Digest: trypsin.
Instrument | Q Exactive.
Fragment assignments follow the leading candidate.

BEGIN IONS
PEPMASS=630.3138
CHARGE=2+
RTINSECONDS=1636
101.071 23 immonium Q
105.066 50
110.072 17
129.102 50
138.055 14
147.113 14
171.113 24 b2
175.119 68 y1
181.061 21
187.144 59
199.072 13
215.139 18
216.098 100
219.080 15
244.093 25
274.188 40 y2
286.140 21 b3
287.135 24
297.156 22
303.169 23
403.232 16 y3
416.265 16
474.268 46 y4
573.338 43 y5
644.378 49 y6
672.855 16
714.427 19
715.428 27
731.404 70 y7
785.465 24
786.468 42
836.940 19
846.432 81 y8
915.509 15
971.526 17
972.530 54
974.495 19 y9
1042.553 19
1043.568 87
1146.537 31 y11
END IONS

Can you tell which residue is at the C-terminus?
That is arginine (R).

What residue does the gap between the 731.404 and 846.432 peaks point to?
Here the gap is 115.028, a match for aspartate (D) with its residue mass of 115.027.

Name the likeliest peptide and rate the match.
LGDQDSAVAEVR
Confidence: 99%
Probable co-eluting peptide: SQAGEAAQVLQR [z=2] - b2 216.098, b3 287.135, y3 416.265, y6 714.427, y7 785.465, y9 971.526